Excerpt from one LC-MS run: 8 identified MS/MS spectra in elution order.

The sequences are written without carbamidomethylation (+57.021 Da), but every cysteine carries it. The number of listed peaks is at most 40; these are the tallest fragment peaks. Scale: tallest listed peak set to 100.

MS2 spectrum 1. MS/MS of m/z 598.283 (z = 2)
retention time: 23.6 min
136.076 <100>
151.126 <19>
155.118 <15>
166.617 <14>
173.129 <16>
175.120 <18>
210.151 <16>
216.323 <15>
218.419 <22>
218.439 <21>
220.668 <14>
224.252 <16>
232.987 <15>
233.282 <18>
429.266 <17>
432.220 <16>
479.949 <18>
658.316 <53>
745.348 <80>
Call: YSTVSPEQER
Confidence: 0.90
Peak annotations:
m/z 136.076: imm(Y)
m/z 175.120: y1
m/z 432.220: y3
m/z 658.316: y5
m/z 745.348: y6

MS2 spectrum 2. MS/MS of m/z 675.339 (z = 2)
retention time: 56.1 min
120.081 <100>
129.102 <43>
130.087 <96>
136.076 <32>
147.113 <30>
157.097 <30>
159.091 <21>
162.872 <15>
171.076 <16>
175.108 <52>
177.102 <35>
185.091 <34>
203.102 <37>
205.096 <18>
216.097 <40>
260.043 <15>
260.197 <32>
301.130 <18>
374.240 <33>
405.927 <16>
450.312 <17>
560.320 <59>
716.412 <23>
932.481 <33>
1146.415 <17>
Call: TTSQSEGVWNIK
Confidence: 0.99
Peak annotations:
m/z 129.102: y1-H2O
m/z 130.087: y1-NH3
m/z 147.113: y1
m/z 157.097: internal GV
m/z 159.091: imm(W)
m/z 175.108: a2
m/z 185.091: b2-H2O
m/z 203.102: b2
m/z 216.097: internal SQ
m/z 260.197: y2
m/z 301.130: internal WN
m/z 374.240: y3
m/z 560.320: y4
m/z 716.412: y6
m/z 932.481: y8

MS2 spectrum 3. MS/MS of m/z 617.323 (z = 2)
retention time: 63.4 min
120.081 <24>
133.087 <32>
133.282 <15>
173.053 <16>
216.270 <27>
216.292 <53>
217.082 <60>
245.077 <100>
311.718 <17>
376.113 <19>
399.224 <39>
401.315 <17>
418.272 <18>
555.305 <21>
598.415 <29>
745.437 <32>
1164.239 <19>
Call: DEMIDVIAVTK
Confidence: 0.90
Peak annotations:
m/z 217.082: a2
m/z 245.077: b2
m/z 376.113: b3
m/z 399.224: internal DVIA
m/z 418.272: y4
m/z 745.437: y7

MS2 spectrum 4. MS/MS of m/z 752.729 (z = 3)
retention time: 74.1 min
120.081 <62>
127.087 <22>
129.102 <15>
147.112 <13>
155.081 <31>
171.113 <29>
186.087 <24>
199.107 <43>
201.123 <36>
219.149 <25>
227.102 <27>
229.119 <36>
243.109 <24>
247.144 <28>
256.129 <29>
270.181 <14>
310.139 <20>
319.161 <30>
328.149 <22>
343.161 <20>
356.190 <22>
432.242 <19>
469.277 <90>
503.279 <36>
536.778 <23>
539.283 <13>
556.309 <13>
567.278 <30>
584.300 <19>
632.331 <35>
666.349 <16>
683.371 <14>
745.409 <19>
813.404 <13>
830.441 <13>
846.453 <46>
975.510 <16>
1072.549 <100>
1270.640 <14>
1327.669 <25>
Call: VENAGIVFVGPTPETIEALGDK
Confidence: 0.99
Peak annotations:
m/z 120.081: imm(F)
m/z 127.087: internal GP-CO
m/z 129.102: y1-H2O
m/z 147.112: y1
m/z 155.081: internal GP
m/z 171.113: internal GI
m/z 186.087: internal NA
m/z 199.107: internal PT
m/z 201.123: a2
m/z 219.149: internal VF-CO
m/z 227.102: internal PE
m/z 229.119: b2
m/z 243.109: internal NAG
m/z 247.144: internal VF
m/z 256.129: internal GPT
m/z 270.181: internal GIV
m/z 310.139: internal TPE-H2O
m/z 319.161: y3
m/z 328.149: internal TPE
m/z 343.161: b3
m/z 356.190: internal NAGI
m/z 432.242: y4
m/z 503.279: y5
m/z 536.778: y10(2+)
m/z 556.309: a6
m/z 567.278: b6-NH3
m/z 584.300: b6
m/z 632.331: y6
m/z 666.349: b7-NH3
m/z 683.371: b7
m/z 745.409: y7
m/z 813.404: b8-NH3
m/z 830.441: b8
m/z 846.453: y8
m/z 975.510: y9
m/z 1072.549: y10
m/z 1270.640: y12
m/z 1327.669: y13

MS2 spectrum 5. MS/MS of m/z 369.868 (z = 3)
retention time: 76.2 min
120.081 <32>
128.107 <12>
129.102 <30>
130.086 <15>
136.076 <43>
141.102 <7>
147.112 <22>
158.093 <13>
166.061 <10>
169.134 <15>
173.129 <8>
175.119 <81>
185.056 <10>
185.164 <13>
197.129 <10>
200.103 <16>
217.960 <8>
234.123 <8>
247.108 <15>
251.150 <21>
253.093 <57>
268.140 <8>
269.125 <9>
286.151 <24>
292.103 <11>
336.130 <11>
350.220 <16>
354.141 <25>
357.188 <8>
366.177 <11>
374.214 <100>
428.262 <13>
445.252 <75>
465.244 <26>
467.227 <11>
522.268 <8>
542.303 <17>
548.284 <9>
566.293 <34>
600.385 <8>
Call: VIHDTPAAQR
Confidence: 0.99
Peak annotations:
m/z 158.093: y1-NH3
m/z 175.119: y1
m/z 185.164: a2
m/z 200.103: internal AQ
m/z 251.150: internal IH
m/z 253.093: internal HD
m/z 286.151: y2-NH3
m/z 336.130: internal HDT-H2O
m/z 350.220: b3
m/z 354.141: internal HDT
m/z 357.188: y3-NH3
m/z 366.177: internal IHD
m/z 374.214: y3
m/z 445.252: y4
m/z 465.244: b4
m/z 467.227: internal IHDT
m/z 542.303: y5
m/z 548.284: b5-H2O
m/z 566.293: b5

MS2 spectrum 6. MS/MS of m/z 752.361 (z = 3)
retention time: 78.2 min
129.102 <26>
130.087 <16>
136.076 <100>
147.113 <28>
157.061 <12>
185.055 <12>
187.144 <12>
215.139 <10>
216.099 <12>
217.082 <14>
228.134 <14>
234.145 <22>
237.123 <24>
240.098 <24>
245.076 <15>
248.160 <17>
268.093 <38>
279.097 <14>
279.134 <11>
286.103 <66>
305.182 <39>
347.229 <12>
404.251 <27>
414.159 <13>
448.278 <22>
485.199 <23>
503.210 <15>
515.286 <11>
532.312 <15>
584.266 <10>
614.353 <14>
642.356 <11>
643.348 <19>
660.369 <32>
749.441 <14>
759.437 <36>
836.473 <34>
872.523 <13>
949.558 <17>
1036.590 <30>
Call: ESSQAVDTSAYDELVQQVGTK
Confidence: 0.99
Peak annotations:
m/z 129.102: y1-H2O
m/z 130.087: y1-NH3
m/z 136.076: imm(Y)
m/z 147.113: y1
m/z 216.099: internal SQ
m/z 217.082: b2
m/z 228.134: internal VQ
m/z 245.076: internal DE
m/z 248.160: y2
m/z 279.097: internal YD
m/z 286.103: b3-H2O
m/z 305.182: y3
m/z 404.251: y4
m/z 414.159: b4-H2O
m/z 485.199: b5-H2O
m/z 503.210: b5
m/z 515.286: y5-NH3
m/z 532.312: y5
m/z 584.266: b6-H2O
m/z 642.356: y6-H2O
m/z 660.369: y6
m/z 759.437: y7
m/z 872.523: y8
Probable second peptide in the scan: DSTYSLSSTLTLSK (2+, m/z 751.88): y2 234.145, y3 347.229, y4 448.278, y7 749.441, y8 836.473, y9 949.558, y10 1036.590

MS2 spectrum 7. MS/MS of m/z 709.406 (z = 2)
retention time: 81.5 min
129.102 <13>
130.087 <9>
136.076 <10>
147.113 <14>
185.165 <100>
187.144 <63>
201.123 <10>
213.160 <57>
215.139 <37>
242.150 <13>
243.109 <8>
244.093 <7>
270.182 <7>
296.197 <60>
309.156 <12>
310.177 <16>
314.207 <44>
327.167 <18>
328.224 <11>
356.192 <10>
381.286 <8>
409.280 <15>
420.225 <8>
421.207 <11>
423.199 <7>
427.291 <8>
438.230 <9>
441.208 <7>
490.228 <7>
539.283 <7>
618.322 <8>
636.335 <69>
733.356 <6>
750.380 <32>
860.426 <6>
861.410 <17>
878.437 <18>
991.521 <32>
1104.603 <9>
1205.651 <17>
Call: IVTILQNPTQYK
Confidence: 0.99
Peak annotations:
m/z 129.102: y1-H2O
m/z 130.087: y1-NH3
m/z 136.076: imm(Y)
m/z 147.113: y1
m/z 185.165: a2
m/z 187.144: internal TI-CO
m/z 201.123: internal VT
m/z 213.160: b2
m/z 215.139: internal TI
m/z 242.150: internal LQ
m/z 243.109: internal QN
m/z 296.197: b3-H2O
m/z 309.156: internal PTQ-H2O
m/z 310.177: y2
m/z 314.207: b3
m/z 327.167: internal PTQ
m/z 328.224: internal TIL
m/z 356.192: internal LQN
m/z 409.280: b4-H2O
m/z 420.225: y3-H2O
m/z 421.207: y3-NH3
m/z 427.291: b4
m/z 441.208: internal QNPT
m/z 490.228: internal PTQY
m/z 539.283: y4
m/z 618.322: y5-H2O
m/z 636.335: y5
m/z 733.356: y6-NH3
m/z 750.380: y6
m/z 860.426: y7-H2O
m/z 861.410: y7-NH3
m/z 878.437: y7
m/z 991.521: y8
m/z 1104.603: y9
m/z 1205.651: y10

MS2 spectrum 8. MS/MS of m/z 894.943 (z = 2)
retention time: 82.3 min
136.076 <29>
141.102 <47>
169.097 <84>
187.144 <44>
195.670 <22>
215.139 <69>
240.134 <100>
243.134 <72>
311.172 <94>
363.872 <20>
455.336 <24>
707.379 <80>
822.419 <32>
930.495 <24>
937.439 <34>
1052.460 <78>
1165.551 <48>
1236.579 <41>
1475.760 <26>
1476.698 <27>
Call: IEAPAAAIDDDGFATVGR
Confidence: 0.90
Peak annotations:
m/z 141.102: internal AP-CO
m/z 169.097: internal AP
m/z 215.139: a2
m/z 240.134: internal APA
m/z 243.134: b2
m/z 311.172: internal APAA
m/z 707.379: y7
m/z 822.419: y8
m/z 937.439: y9
m/z 1052.460: y10
m/z 1165.551: y11
m/z 1236.579: y12

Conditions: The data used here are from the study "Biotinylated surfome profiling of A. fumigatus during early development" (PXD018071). This sample is of Aspergillus fumigatus CEA10 origin. Experimental condition: strain: CEA10; extract: SDS buffer extract. Cleavage enzyme: trypsin. Data acquired on Q Exactive HF.